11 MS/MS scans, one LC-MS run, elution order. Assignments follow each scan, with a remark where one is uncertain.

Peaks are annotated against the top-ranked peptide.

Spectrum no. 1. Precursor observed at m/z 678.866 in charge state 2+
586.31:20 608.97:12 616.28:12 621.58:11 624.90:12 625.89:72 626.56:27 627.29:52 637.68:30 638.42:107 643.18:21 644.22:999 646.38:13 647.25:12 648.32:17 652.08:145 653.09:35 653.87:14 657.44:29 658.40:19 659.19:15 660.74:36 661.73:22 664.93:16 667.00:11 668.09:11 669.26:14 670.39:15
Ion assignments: [(638.42, "b5-H2O")]
Possible identities:
1. (cam)-VQEEIDRVVGR 0.30

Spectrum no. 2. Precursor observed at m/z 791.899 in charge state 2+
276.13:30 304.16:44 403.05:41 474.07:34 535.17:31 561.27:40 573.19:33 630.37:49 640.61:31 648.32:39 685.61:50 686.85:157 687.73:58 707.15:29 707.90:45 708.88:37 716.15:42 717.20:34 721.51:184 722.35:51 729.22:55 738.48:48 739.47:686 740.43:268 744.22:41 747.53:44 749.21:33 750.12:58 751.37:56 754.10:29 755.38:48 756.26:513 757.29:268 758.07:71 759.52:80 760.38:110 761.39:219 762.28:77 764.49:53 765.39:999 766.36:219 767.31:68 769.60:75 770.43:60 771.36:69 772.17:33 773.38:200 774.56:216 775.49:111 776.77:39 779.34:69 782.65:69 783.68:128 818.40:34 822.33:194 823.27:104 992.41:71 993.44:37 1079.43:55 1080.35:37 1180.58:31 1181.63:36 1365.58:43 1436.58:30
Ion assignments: [(474.07, "y5"), (561.27, "y6"), (765.39, "y8"), (822.33, "y9"), (992.41, "y11"), (1079.43, "y12"), (1180.58, "y13"), (304.16, "b2"), (648.32, "b6"), (761.39, "b7"), (818.40, "b8"), (1365.58, "b14"), (1436.58, "b15"), (573.19, "b5-H2O"), (630.37, "b6-H2O"), (276.13, "a2"), (783.68, "prec-NH3^2"), (762.28, "b7 iso1"), (766.36, "y8 iso1"), (823.27, "y9 iso1"), (993.44, "y11 iso1"), (1080.35, "y12 iso1")]
Possible identities:
1. (cam)-VFVTSGLGGM(ox)SGAQAK 0.75

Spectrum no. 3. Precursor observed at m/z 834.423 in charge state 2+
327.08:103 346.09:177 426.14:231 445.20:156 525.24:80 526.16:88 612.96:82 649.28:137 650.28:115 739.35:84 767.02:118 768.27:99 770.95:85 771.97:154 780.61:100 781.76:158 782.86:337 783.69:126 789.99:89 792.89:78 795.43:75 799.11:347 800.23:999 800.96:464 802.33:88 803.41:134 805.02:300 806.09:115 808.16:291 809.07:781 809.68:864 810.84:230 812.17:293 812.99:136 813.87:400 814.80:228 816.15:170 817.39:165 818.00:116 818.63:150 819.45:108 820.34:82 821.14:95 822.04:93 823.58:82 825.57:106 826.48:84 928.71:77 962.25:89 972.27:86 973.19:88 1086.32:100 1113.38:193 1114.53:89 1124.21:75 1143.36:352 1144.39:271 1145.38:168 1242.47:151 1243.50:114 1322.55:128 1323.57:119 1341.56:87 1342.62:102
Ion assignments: [(346.09, "y3"), (445.20, "y4"), (649.28, "y6"), (812.17, "y7"), (972.27, "y8"), (1086.32, "y9"), (1143.36, "y10"), (1242.47, "y11"), (1341.56, "y12"), (327.08, "b3"), (426.14, "b4"), (525.24, "b5"), (1322.55, "b12"), (795.43, "y7-NH3"), (825.57, "prec-H2O^2"), (812.99, "y7 iso1"), (1144.39, "y10 iso1"), (1243.50, "y11 iso1"), (1323.57, "b12 iso1")]
Possible identities:
1. (cam)-IGVVVGNC(cam)YGFVGNR 0.35

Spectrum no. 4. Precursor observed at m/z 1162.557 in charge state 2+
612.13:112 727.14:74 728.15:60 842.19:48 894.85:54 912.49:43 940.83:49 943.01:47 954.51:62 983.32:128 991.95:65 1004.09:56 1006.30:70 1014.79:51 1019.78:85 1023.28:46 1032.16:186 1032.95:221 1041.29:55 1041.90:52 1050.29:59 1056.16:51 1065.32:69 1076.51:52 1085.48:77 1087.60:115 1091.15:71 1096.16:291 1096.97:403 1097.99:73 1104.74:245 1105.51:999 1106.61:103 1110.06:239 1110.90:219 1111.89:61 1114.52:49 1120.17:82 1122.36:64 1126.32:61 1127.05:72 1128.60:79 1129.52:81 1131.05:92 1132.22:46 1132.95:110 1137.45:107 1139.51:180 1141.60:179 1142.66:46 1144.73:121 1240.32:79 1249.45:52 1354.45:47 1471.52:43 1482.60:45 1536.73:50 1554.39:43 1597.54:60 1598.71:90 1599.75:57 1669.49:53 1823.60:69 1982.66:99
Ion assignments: [(1085.48, "y10"), (1056.16, "y20^2"), (1105.51, "y21^2"), (1076.51, "b11"), (1354.45, "b13"), (1482.60, "b14"), (1096.97, "y21-H2O^2"), (1032.16, "b20-H2O^2")]
Possible identities:
1. (cam)-GVNTGAVGSYIYDKDPEGTVQP 0.85
Molecular formula: C101H154N26O37
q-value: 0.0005
Residues whose order the peaks leave open: N3-I11, D15-P22

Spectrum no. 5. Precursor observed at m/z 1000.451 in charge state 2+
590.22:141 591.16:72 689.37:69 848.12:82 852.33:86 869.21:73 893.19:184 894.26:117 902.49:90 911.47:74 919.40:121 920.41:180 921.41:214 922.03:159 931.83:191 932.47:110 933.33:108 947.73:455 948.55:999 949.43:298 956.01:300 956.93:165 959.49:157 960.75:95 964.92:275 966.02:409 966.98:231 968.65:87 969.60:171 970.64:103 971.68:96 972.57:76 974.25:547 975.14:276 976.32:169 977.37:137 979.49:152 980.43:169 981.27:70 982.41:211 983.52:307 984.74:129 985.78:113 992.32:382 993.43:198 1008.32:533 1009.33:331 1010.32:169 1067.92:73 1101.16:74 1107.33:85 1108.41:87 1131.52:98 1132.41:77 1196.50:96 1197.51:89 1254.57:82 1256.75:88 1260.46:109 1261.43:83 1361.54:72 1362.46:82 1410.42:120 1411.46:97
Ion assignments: [(590.22, "y6"), (689.37, "y7"), (932.47, "y9"), (1131.52, "y11"), (1260.46, "y12"), (1361.54, "y13"), (869.21, "b7"), (1410.42, "b12"), (979.49, "b8-H2O"), (980.43, "b8-NH3"), (992.32, "prec-NH3^2"), (591.16, "y6 iso1"), (981.27, "b8-NH3 iso1"), (1132.41, "y11 iso1"), (1261.43, "y12 iso1"), (1411.46, "b12 iso1")]
Possible identities:
1. (cam)-MTDSFTEQADQVTADVGK 0.35

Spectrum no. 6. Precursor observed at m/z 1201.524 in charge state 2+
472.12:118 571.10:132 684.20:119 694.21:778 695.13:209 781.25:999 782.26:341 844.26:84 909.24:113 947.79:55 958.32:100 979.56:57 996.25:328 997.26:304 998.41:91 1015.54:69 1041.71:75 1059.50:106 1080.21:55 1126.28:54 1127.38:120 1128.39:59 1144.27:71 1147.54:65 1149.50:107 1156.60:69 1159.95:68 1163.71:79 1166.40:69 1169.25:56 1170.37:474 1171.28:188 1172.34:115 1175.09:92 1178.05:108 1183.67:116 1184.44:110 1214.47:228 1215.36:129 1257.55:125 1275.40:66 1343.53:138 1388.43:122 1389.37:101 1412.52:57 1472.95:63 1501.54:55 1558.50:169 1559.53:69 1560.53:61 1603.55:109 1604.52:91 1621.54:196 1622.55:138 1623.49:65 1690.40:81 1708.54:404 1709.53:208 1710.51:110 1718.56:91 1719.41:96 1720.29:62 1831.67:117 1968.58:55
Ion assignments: [(694.21, "y5"), (781.25, "y6"), (909.24, "y7"), (996.25, "y8"), (1127.38, "y9"), (1214.47, "y10"), (1343.53, "y11"), (1501.54, "y13"), (1558.50, "y14"), (1718.56, "y15"), (1831.67, "y16"), (1015.54, "y18^2"), (472.12, "b4"), (571.10, "b5"), (684.20, "b6"), (844.26, "b7"), (958.32, "b9"), (1059.50, "b10"), (1275.40, "b12"), (1621.54, "b15"), (1708.54, "b16"), (1968.58, "b18"), (1170.37, "b11-H2O"), (1257.55, "b12-H2O"), (1388.43, "b13-H2O"), (1603.55, "b15-H2O"), (695.13, "y5 iso1"), (782.26, "y6 iso1"), (1128.39, "y9 iso1"), (1171.28, "b11-H2O iso1"), (1215.36, "y10 iso1"), (1389.37, "b13-H2O iso1"), (1559.53, "y14 iso1"), (1622.55, "b15 iso1"), (1709.53, "b16 iso1"), (1719.41, "y15 iso1")]
Possible identities:
1. (cam)-DAEVVLC(cam)GGTESMSQSPYC(cam)VR 0.70

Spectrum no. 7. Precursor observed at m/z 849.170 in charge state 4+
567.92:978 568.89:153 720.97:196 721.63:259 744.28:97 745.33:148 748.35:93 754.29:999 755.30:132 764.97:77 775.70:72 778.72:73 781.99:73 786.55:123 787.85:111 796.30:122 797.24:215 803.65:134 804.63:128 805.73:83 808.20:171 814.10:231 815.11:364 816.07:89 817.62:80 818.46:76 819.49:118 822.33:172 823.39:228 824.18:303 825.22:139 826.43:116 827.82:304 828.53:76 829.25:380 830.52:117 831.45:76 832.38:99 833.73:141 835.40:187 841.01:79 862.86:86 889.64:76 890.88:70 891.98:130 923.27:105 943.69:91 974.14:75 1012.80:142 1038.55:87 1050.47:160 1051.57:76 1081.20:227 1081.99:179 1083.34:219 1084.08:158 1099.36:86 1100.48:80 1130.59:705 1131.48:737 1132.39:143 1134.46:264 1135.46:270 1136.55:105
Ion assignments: [(923.27, "y8"), (1134.46, "y10"), (567.92, "y10^2"), (974.14, "b16^2"), (1081.20, "b18^2"), (1130.59, "b19^2"), (754.29, "b19^3"), (808.20, "y7 or b13^2")]
Possible identities:
1. (cam)-LKETEYDVRDHGDLAFVDVPNDSSFQIVK 0.50

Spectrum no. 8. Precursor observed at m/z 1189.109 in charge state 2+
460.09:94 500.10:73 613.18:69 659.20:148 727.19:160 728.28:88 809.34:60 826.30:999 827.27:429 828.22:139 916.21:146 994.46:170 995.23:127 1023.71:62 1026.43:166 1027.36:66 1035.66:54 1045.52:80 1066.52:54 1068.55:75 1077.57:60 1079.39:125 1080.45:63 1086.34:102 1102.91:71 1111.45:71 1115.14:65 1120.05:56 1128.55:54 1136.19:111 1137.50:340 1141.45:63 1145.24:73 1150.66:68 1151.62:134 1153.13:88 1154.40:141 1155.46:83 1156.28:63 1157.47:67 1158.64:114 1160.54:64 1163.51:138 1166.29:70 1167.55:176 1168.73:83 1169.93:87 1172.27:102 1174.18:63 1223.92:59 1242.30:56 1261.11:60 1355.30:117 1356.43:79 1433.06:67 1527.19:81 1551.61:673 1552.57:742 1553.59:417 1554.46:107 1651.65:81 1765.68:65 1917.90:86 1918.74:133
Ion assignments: [(460.09, "y4"), (659.20, "y6"), (916.21, "y9"), (1079.39, "y10"), (1551.61, "y14"), (1068.55, "y19^2"), (500.10, "b4"), (613.18, "b5"), (727.19, "b6"), (826.30, "b7"), (1917.90, "b17"), (809.34, "b7-NH3"), (1167.55, "b10-H2O"), (994.46, "a9"), (1157.47, "a10"), (728.28, "b6 iso1"), (827.27, "b7 iso1"), (1080.45, "y10 iso1"), (1168.73, "b10-H2O iso1"), (1552.57, "y14 iso1")]
Possible identities:
1. (cam)-LAEELNVPVYLYGEAAQTPSR 0.70

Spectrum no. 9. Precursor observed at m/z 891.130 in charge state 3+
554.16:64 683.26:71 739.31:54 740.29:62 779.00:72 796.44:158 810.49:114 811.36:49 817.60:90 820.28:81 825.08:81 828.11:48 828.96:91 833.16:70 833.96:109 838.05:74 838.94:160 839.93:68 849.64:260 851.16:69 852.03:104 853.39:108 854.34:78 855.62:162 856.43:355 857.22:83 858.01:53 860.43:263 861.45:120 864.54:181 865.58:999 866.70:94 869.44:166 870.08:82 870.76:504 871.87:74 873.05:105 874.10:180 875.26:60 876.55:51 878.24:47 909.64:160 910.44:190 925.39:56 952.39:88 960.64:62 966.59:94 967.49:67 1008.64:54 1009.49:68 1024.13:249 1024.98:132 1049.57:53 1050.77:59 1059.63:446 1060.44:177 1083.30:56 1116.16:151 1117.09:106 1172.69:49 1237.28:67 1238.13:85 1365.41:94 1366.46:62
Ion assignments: [(739.31, "y12^2"), (796.44, "y13^2"), (860.43, "y14^2"), (910.44, "y15^2"), (966.59, "y16^2"), (1024.13, "y17^2"), (1059.63, "y18^2"), (1116.16, "y19^2"), (1237.28, "y21^2"), (554.16, "b5"), (740.29, "b7"), (853.39, "b8"), (952.39, "b9")]
Possible identities:
1. VVELLADIVQNSSLED(cam)SQIEKER 0.10
2. VVELLADIVQNSSLE(cam)DSQIEKER 0.10
3. VVELLADIVQNSSLEDSQIE(cam)KER 0.05
4. VVELLADIVQNSSLEDSQIEKE(cam)R 0.05
Positional isomers that this scan does not fully resolve.

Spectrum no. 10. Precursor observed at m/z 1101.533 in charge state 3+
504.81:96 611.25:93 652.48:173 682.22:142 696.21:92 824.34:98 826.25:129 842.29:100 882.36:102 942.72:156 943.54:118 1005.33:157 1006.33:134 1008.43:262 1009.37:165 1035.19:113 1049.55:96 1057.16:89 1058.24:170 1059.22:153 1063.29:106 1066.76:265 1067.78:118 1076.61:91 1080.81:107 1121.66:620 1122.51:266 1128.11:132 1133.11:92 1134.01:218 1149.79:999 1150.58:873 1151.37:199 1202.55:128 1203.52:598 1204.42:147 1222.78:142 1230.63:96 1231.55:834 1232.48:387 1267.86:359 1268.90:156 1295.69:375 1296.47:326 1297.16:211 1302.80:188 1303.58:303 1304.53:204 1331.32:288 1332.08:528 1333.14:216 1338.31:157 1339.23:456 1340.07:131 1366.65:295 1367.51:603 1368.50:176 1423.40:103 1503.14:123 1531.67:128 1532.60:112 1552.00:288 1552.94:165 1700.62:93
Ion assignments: no assignments
Possible identities: unassigned

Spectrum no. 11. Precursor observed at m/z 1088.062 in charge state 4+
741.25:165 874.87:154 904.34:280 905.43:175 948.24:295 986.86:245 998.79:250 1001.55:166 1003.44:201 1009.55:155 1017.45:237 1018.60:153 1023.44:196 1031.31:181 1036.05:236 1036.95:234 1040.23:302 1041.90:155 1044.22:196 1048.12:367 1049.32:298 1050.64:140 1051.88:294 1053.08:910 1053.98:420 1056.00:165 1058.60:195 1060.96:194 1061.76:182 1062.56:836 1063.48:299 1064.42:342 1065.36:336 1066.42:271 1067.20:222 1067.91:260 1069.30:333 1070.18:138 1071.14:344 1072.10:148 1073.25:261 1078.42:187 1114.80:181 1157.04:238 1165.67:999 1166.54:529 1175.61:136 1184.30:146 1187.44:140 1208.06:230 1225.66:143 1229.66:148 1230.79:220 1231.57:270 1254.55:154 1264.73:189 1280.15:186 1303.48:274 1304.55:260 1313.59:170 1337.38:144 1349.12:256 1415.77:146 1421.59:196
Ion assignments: no assignments
Possible identities: unassigned

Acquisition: The sample: material: liver. Proteolytic enzyme: trypsin. Ion dissociation was performed by CID. Expect fragment mass errors of up to 0.5 m/z.